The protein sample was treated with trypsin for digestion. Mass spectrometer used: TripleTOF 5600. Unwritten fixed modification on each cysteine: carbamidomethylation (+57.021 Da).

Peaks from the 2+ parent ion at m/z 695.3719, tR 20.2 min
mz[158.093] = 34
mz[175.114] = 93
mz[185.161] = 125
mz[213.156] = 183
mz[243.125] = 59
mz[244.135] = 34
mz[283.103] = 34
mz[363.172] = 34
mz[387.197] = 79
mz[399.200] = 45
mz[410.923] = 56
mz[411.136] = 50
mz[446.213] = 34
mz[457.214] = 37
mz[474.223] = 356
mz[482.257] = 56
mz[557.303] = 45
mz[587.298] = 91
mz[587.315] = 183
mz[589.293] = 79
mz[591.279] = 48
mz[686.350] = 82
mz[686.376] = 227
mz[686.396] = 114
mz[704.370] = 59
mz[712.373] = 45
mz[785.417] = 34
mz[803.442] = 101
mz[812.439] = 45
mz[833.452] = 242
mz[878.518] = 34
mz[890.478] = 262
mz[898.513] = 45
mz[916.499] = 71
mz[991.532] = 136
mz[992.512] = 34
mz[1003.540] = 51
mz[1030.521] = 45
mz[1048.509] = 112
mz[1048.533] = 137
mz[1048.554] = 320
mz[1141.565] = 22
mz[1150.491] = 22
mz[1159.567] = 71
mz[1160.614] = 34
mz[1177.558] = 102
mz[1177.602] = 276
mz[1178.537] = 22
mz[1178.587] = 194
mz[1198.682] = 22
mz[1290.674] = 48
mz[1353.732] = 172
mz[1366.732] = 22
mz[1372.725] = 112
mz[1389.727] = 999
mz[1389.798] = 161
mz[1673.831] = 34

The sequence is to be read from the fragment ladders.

The precursor has m/z 695.3719 and charge 2+, which gives a neutral mass of 1388.729 Da.

The y ladder begins at 19.018 (water plus a proton) and is read from the C-terminus:
y? 387.197: +368.179 = residues left unassigned
y? 474.223: +87.026 = S
y? 587.315: +113.092 = L/I
y? 686.376: +99.061 = V
y? 833.452: +147.076 = F
y? 890.478: +57.026 = G
y? 991.532: +101.054 = T
y? 1177.602: +186.070 = a gap consistent with W, or A + D, or E + G
y? 1290.674: +113.072 = L/I
Gap from the last y ion to MH+: 99.06 = V

In the b series, reading runs from the N-terminus and begins at a proton (1.007):
b2 213.156: +212.149 = a gap consistent with L/I + V
b? 557.303: +344.147 = residues left unassigned
b? 704.370: +147.067 = F
b? 803.442: +99.072 = V
b? 1003.540: +200.098 = a gap consistent with A + E, or L/I + S, or T + V
Last b ion to MH+ minus water: 368.19 = residues left unassigned

That gives VL[186.070]TGFVLS[368.179]; these steps do not settle the rest. Each L may be isoleucine.

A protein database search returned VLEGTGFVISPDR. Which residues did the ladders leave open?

EG accounts for the 186.070 gap (calc. 186.064).
PDR accounts for the 368.179 gap (calc. 368.181).
The peptide's calculated mass is 1388.730 Da.

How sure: 99%
Peaks accounted for:
y1-NH3+ 158.093
a2+ 185.161
b2+ 213.156
y3+ 387.197
y4+ 474.223
b5-H2O+ 482.257
b6+ 557.303
y5+ 587.315
y11++ 589.293
b7-H2O+ 686.350
y6+ 686.376
b7+ 704.370
b8-H2O+ 785.417
b8+ 803.442
y7+ 833.452
y8+ 890.478
b9-H2O+ 898.513
b9+ 916.499
y9+ 991.532
b10+ 1003.540
y10-H2O+ 1030.521
y10+ 1048.533
y11-H2O+ 1159.567
y11+ 1177.602
y12+ 1290.674